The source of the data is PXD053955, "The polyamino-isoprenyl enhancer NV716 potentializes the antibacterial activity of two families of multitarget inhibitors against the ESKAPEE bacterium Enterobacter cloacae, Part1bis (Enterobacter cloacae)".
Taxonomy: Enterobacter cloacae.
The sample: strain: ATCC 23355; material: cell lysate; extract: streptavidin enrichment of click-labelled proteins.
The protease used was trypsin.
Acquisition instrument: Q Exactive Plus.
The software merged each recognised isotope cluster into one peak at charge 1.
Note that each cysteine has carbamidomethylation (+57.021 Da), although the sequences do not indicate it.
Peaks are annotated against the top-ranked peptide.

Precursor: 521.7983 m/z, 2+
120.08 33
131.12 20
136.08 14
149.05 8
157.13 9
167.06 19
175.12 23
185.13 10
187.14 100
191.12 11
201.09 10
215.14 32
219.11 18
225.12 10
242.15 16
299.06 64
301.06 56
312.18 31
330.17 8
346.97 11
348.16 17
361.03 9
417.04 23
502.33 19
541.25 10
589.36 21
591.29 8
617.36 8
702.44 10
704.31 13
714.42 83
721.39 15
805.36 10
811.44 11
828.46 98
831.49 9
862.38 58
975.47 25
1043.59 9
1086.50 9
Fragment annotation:
175.12 y1
187.14 a2
215.14 b2
502.33 y4
617.36 y5
714.42 y6
811.44 y7-NH3
828.46 y7
Proposed peptide: TINPDTLIR
Estimated confidence: 99%
Chemical formula: C45H79N13O15
Calculated monoisotopic mass: 1041.5819 Da
Share of listed intensity explained: 39%
Bond coverage: 5 of 8
Observed mass: 1041.582 Da